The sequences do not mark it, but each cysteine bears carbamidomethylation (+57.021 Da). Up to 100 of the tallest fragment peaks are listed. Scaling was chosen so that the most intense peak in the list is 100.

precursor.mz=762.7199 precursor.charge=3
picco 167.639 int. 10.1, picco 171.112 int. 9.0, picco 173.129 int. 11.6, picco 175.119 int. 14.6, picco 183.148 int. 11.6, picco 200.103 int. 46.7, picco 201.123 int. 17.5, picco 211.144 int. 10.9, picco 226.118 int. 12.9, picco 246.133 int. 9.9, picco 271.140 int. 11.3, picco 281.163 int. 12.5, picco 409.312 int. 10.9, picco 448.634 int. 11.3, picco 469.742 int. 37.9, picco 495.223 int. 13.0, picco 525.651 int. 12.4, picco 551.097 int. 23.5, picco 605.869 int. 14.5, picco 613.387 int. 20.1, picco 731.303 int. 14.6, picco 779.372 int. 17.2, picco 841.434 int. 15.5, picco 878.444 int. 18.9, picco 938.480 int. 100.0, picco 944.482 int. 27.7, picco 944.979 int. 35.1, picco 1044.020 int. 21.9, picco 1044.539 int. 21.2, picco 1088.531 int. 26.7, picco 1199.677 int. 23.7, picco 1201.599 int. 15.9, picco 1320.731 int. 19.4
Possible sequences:
  AQAQPIQLTDLFPGMTYTLR plus a sodium ion in place of a proton (+21.982 Da), site not determined - 0.40
Observed mass: 2285.138 Da
Explained peaks: y1 at 175.119, int PI-CO at 183.148, b2 at 200.103, int PI at 211.144, int QP at 226.118, b3 at 271.140, y8²⁺ at 469.742, int D[+21.9819]LFP at 495.223, y7 at 841.434, y8 at 938.480, y16²⁺ at 944.482, y16²⁺ iso1 at 944.979, y18²⁺ at 1044.020, b10 at 1088.531, b11 at 1201.599

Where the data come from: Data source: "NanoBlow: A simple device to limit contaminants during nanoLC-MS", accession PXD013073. Sample origin: Mus musculus. Sample details: material: brain tryptic digest; dose: 100 ng peptide injected. Digestion: trypsin. Instrument used: Q Exactive. Fragmentation used: HCD.